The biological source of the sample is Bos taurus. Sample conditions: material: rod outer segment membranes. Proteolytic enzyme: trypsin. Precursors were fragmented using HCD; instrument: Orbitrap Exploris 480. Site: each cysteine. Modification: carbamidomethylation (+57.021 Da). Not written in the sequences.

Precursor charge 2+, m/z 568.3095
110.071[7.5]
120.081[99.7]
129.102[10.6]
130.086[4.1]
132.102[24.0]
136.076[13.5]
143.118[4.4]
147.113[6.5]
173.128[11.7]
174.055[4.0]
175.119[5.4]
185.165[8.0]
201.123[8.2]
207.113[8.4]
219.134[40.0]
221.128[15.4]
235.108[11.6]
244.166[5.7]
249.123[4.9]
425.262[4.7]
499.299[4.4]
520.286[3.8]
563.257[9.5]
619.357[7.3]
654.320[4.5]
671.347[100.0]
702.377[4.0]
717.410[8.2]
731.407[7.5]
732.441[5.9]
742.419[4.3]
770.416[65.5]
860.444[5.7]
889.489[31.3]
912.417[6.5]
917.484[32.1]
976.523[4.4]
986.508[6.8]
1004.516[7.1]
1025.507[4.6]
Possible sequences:
1) RGTLAGDVFSL [0.99]
Mods: none
Chemical formula: C50H82N14O16
Monoisotopic mass: 1134.6033 Da
Backbone bonds with an ion: 5 of 10
From protein: Retinal guanylyl cyclase 1 (GUCY2D, P55203)
Species: Bos taurus
Precursor neutral mass: 1134.604 Da
Termini: one end was not made by the enzyme
Fragment assignments: 120.081 is Imm-F, 132.102 is y1, 201.123 is y2-H2O, 207.113 is FS-CO internal, 219.134 is y2, 235.108 is FS internal, 499.299 is b5, 654.320 is b7-NH3, 671.347 is b7, 742.419 is a8, 770.416 is b8, 889.489 is a9, 917.484 is b9, 976.523 is a10, 986.508 is b10-H2O, 1004.516 is b10